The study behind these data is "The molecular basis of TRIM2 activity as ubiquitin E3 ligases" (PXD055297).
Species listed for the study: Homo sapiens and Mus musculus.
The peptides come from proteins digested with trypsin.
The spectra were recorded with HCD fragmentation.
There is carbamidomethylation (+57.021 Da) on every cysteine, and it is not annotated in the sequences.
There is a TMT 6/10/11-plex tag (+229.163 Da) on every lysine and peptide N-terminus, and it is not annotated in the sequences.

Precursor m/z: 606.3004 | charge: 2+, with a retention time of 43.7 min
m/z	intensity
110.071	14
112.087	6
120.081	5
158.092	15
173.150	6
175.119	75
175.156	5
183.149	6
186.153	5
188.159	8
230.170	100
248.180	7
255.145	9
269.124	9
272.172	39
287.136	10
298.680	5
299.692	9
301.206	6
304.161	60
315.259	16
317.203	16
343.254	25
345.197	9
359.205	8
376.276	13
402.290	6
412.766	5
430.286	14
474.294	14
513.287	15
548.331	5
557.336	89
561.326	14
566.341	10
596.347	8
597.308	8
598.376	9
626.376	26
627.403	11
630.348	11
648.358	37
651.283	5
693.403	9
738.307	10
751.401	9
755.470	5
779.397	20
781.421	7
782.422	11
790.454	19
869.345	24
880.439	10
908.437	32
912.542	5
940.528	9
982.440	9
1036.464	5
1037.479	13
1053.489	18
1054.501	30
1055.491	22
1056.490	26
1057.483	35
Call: LMSSMEER
Est. probability: 99%
Modified residues: only the fixed ones
Error: -2.2 ppm
Intensity explained: 45%
Bonds covered: 7 of 7
Peak assignments:
110.071	14	none
112.087	6	R-NH3 immonium
120.081	5	none
158.092	15	y1-NH3
173.150	6	none
175.119	75	y1
175.156	5	none
183.149	6	none
186.153	5	none
188.159	8	none
230.170	100	tag ion
248.180	7	none
255.145	9	none
269.124	9	none
272.172	39	none
287.136	10	y2-NH3
298.680	5	none
299.692	9	none
301.206	6	none
304.161	60	y2
315.259	16	a1
317.203	16	none
343.254	25	b1
345.197	9	none
359.205	8	none
376.276	13	none
402.290	6	none
412.766	5	none
430.286	14	none
474.294	14	b2
513.287	15	none
548.331	5	none
557.336	89	none
561.326	14	b3
566.341	10	none
596.347	8	none
597.308	8	none
598.376	9	none
626.376	26	none
627.403	11	none
630.348	11	b4-H2O
648.358	37	b4
651.283	5	y5
693.403	9	none
738.307	10	y6
751.401	9	a5
755.470	5	none
779.397	20	b5
781.421	7	none
782.422	11	none
790.454	19	none
869.345	24	y7
880.439	10	none
908.437	32	b6
912.542	5	none
940.528	9	none
982.440	9	none
1036.464	5	none
1037.479	13	b7
1053.489	18	none
1054.501	30	none
1055.491	22	none
1056.490	26	none
1057.483	35	none